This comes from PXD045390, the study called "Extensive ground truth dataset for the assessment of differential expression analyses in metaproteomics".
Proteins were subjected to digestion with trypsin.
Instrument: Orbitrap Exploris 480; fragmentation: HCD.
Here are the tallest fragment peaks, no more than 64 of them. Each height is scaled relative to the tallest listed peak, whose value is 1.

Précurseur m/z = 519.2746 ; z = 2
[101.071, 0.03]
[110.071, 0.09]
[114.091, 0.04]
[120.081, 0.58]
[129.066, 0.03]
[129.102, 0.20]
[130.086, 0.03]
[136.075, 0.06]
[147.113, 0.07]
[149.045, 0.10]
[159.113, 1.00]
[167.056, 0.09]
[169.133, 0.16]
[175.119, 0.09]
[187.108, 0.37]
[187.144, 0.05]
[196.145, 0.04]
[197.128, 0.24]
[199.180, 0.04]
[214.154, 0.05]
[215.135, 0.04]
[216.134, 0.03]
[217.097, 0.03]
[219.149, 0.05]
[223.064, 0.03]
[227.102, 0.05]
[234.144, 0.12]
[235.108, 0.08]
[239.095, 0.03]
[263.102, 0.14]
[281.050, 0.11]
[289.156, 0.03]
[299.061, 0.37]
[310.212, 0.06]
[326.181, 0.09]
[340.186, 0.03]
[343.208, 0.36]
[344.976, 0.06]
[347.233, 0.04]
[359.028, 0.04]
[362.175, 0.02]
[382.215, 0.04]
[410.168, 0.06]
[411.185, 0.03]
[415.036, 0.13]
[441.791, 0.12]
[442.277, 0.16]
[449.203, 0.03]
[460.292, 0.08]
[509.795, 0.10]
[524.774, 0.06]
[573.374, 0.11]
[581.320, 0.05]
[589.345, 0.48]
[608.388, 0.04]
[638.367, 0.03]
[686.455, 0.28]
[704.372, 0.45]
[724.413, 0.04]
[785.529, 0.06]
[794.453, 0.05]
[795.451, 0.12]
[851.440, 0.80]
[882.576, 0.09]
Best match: SVFDFVPAR, high
Formula: C49H72N12O13; Theoretical neutral mass: 1036.5342 Da; Mass error: +0.4 ppm; Explained intensity: 59%; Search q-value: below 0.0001; Neutral mass: 1036.535 Da; Residues the ladder does not order: S1-V2, P7-A8
Peak annotations:
y1	175.12
y3	343.21
y4	442.28
y5	589.35
y6	704.37
y7	851.44
b2	187.11
b4	449.20
y3-NH3	326.18
a2	159.11
VP-CO internal	169.13
VP internal	197.13
FD-CO internal	235.11
FD internal	263.10
FDF internal	410.17
F immonium	120.08
Likely also present: GVPVLILTAR, 2+, precursor 519.84. Ions: y5 573.37, y6 686.46, y7 785.53, y8 882.58